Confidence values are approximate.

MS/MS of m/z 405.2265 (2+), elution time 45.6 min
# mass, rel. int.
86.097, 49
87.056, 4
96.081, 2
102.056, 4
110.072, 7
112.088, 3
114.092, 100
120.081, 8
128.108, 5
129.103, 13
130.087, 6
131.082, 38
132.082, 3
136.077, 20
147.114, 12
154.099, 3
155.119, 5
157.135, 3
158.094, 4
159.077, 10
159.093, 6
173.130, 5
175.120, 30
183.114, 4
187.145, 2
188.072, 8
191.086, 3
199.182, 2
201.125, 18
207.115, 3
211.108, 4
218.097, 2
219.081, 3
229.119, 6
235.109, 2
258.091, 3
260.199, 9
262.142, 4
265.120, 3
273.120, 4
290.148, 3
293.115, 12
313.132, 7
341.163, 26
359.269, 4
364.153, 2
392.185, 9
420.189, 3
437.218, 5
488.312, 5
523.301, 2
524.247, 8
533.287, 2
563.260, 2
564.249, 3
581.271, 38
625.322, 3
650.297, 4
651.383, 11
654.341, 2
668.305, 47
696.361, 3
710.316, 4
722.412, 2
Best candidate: SAYEVIK
Est. probability: 99%
Also possible: none in contention
Molecular formula: C37H60N8O12 | Monoisotopic mass: 808.4331 Da | Precursor mass error: +6.6 ppm | Matched intensity: 31% | Protein: L-lactate dehydrogenase (LDH, A7LBQ0) | Location: 236-242 | Neutral mass: 808.438 Da | Residues whose order the peaks leave open: none
Annotation:
y1 147.114
y2 260.199
y3 359.269
y4 488.312
y5 651.383
y6 722.412
b2 159.077
y1-H2O 129.103
y1-NH3 130.087
a2 131.082
int(AYE) 364.153
int(YEV) 392.185
imm(L/I) 86.097
imm(E) 102.056
imm(Y) 136.077

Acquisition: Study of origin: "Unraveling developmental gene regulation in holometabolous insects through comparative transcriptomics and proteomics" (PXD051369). Material from Bombyx mori was analysed. The sample: material: whole animal; time: egg, freshly laid (white); stage: egg. Peptides were produced with trypsin as the protease. Which instrument and fragmentation? Orbitrap Exploris 480 and HCD.